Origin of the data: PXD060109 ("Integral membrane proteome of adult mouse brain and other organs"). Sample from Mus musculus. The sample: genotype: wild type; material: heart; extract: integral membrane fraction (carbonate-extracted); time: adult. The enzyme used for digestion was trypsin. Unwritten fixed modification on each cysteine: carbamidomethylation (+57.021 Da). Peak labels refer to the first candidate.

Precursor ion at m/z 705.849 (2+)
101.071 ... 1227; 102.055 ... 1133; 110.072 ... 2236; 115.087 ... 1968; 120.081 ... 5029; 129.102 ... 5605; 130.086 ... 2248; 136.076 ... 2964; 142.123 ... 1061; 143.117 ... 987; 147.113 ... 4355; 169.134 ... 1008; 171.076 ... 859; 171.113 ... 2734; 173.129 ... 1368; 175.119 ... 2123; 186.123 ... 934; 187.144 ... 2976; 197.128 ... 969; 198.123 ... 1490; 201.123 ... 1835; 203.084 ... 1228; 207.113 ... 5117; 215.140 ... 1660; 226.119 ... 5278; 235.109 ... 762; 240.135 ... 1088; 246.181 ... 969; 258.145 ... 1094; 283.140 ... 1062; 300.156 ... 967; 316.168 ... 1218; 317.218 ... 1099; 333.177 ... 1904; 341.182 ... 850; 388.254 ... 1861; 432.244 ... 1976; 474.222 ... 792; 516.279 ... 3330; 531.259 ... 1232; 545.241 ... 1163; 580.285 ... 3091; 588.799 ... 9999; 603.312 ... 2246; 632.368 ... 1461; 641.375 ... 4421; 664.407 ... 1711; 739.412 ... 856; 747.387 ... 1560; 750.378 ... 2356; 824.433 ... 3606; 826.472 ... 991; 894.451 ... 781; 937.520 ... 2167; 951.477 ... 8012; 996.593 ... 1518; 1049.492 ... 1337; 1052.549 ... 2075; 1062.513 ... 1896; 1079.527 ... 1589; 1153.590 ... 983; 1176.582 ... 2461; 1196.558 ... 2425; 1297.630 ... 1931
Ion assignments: 101.07: immonium Q | 102.06: immonium E | 120.08: immonium F | 129.10: y1-H2O+ | 130.09: y1-NH3+ | 147.11: y1+ | 207.11: a2+ | 235.11: b2+ | 258.15: y2-H2O+ | 283.14: int(PQG) | 333.18: y3+ | 432.24: y4+ | 531.26: y10-H2O++ | 580.29: y11-NH3++ | 588.80: y11++ | 632.37: y6+ | 747.39: y7+ | 894.45: y8+ | 951.48: y9+ | 1062.51: y10-NH3+ | 1079.53: y10+ | 1176.58: y11+
ID: SFPQGFDTVVGEK [99%]
Modified residues: none
Calculated monoisotopic mass: 1409.6827 Da
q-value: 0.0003
Protein: ATP-binding cassette sub-family B member 10, mitochondrial (Abcb10, Q9JI39)
Residues: 583-595
Protein's organism: Mus musculus
Measured neutral mass: 1409.683 Da
Order not shown by the fragments: S1-F2, T8-V9, G11-E12